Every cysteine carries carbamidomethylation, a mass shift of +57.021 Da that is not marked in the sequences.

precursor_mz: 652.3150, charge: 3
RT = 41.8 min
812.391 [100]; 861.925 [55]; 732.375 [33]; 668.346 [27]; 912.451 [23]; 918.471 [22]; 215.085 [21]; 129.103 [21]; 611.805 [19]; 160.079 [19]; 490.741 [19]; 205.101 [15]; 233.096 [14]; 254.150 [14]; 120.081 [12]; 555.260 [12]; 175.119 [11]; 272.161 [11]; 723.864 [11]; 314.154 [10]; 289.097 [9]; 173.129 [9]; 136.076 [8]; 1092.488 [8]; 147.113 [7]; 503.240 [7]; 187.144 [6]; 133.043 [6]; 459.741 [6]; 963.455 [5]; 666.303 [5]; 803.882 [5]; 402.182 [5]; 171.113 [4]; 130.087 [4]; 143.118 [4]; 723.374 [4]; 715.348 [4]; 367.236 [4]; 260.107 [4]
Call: MTVCQLIEGTRYPACR (very strong)
Modifications: only the fixed ones | Calculated monoisotopic mass: 1953.9223 Da | Intensity explained: 75% | Neutral mass: 1953.923 Da | Order not shown by the fragments: G9-R11, P13-C15
Explained peaks: y1+ 175.119, y4+ 503.240, y5+ 666.303, y8++ 490.741, y9++ 555.260, y10++ 611.805, y11++ 668.346, y12++ 732.375, y13++ 812.391, y14++ 861.925, y15++ 912.451, b2+ 233.096, y8-NH3+ 963.455, y9-NH3+ 1092.488, y12-H2O++ 723.374, y12-NH3++ 723.864, y13-NH3++ 803.882, b2-H2O+ 215.085, b3-H2O+ 314.154, a2+ 205.101, VC internal 260.107, CQ internal 289.097, CQL internal 402.182, imm. C(cam) 133.043, imm. Y 136.076

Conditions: Experimental condition: run type: standard. Fragmentation type: HCD. The sample consists of synthetic peptides.